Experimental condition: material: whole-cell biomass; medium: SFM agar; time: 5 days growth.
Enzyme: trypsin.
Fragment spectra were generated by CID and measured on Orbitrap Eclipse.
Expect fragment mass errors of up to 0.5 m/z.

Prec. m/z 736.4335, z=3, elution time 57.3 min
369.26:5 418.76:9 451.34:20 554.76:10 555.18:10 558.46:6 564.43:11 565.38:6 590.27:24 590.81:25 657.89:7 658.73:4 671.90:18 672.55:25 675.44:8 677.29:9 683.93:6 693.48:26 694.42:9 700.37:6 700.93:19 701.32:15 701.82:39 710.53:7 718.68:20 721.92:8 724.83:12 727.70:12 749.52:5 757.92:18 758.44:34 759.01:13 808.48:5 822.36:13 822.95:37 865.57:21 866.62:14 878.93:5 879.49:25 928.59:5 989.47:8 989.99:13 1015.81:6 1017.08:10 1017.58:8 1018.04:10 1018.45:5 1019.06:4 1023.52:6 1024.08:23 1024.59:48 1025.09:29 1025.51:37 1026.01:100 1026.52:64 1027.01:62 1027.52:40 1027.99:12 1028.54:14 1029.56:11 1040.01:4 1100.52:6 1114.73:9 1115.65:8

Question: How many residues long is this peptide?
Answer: Number of residues: 12.

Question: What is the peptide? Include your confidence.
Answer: (+304.21)-K(+304.21)VTGNAYGDEIK(+304.21), 99%

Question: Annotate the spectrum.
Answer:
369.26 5 b1^2+
418.76 9 b2^2+
451.34 20 y1
554.76 10 n/a
555.18 10 b5^2+
558.46 6 n/a
564.43 11 y2
565.38 6 n/a
590.27 24 n/a
590.81 25 b6^2+
657.89 7 n/a
658.73 4 n/a
671.90 18 b7^2+
672.55 25 n/a
675.44 8 y3-H2O
677.29 9 n/a
683.93 6 n/a
693.48 26 y3
694.42 9 y3 13C
700.37 6 b8^2+
700.93 19 n/a
701.32 15 n/a
701.82 39 n/a
710.53 7 n/a
718.68 20 n/a
721.92 8 n/a
724.83 12 n/a
727.70 12 n/a
749.52 5 n/a
757.92 18 b9^2+
758.44 34 n/a
759.01 13 n/a
808.48 5 y4
822.36 13 n/a
822.95 37 b10^2+
865.57 21 y5
866.62 14 y5 13C
878.93 5 n/a
879.49 25 b11^2+
928.59 5 n/a
989.47 8 n/a
989.99 13 n/a
1015.81 6 n/a
1017.08 10 n/a
1017.58 8 n/a
1018.04 10 n/a
1018.45 5 n/a
1019.06 4 n/a
1023.52 6 n/a
1024.08 23 n/a
1024.59 48 n/a
1025.09 29 n/a
1025.51 37 n/a
1026.01 100 n/a
1026.52 64 n/a
1027.01 62 n/a
1027.52 40 n/a
1027.99 12 n/a
1028.54 14 n/a
1029.56 11 n/a
1040.01 4 n/a
1100.52 6 n/a
1114.73 9 n/a
1115.65 8 n/a

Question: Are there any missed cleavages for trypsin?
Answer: 1 in total, after K1.